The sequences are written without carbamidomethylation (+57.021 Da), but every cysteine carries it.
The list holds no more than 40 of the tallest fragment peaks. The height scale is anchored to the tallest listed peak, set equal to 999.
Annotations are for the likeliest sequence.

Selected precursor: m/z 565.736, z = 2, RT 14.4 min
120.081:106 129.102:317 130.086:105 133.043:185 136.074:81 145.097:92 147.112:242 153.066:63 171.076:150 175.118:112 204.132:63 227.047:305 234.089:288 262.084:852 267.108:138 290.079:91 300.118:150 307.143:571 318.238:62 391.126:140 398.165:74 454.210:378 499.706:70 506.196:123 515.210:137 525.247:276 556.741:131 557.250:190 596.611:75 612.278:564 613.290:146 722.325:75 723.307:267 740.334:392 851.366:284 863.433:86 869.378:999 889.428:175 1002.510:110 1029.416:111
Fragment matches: 147.112 is y1 +K, 307.143 is y2 +C, 454.210 is y3 +F, 525.247 is y4 +A, 612.278 is y5 +S, 740.334 is y6 +Q, 869.378 is y7 +E, 1029.416 is y8 +C, 515.210 is y8^2, 262.084 is b2 +TC, 391.126 is b3 +E, 129.102 is y1-H2O, 130.086 is y1-NH3, 722.325 is y6-H2O, 723.307 is y6-NH3, 851.366 is y7-H2O, 234.089 is a2, 290.079 is internal-CE, 120.081 is imm(F), 133.043 is imm(C(cam))
Call: TCEQSAFCK (prob. 99%)
Theoretical neutral mass: 1129.4532 Da
Protein match: Glucosidase II subunit alpha (aagr-3, Q20239)
Location: 30-38
Organism: Caenorhabditis elegans
Stretches of unproven order: none

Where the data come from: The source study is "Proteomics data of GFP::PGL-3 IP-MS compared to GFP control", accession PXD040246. Source species: Caenorhabditis elegans. Sample details: material: embryos; treatment: heat stress (26 °C); extract: GFP-Trap immunoprecipitation. Peptides were produced with trypsin as the protease. Instrument: Orbitrap Exploris 480, HCD.